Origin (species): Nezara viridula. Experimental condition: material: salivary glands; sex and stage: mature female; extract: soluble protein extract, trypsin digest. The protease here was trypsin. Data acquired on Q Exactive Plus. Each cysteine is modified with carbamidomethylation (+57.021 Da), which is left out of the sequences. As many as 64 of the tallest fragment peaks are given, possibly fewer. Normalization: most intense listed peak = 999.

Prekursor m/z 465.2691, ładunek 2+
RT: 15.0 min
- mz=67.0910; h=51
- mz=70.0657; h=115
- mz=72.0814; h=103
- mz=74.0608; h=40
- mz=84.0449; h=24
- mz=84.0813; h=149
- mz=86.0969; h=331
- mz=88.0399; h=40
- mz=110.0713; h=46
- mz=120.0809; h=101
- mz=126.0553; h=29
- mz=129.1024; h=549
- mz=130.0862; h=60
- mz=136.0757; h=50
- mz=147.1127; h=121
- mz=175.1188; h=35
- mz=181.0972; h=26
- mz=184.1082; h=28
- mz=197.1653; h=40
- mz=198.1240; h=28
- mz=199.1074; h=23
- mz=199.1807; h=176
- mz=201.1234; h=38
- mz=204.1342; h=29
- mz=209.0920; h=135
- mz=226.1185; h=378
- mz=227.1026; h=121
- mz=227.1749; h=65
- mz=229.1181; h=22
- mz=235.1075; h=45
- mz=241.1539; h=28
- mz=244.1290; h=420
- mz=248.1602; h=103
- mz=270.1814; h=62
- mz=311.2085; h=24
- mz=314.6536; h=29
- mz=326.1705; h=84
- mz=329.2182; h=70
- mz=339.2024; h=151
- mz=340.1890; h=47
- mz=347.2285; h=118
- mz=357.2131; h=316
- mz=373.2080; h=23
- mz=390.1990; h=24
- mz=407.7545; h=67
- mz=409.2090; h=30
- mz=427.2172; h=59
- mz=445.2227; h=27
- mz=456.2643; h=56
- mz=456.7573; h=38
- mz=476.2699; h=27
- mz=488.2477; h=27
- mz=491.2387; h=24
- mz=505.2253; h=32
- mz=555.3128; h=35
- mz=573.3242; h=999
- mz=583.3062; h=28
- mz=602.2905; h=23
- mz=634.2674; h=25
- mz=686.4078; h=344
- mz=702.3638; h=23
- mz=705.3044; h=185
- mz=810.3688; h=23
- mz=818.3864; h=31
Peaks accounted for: {"y5": 573.3242, "y1-H2O": 129.1024, "imm(L/I)": 86.0969, "b3": 357.2131, "b3-H2O": 339.2024, "imm(K-NH3)": 84.0813, "y1": 147.1127, "y3": 347.2285, "imm(P)": 70.0657, "imm(V)": 72.0814, "a3": 329.2182, "y1-NH3": 130.0862, "internal-PESI": 427.2172, "p-H2O++": 456.2643, "b3-NH3": 340.1890, "p-NH3++": 456.7573, "y5-H2O": 555.3128, "b5": 583.3062, "y4": 476.2699, "imm(E-H2O)": 84.0449, "y6": 702.3638}
ID: VKEPESIK
Probability correct: 0.45
Other candidates: VKEEPSIK (0.30)
Observed mass: 928.524 Da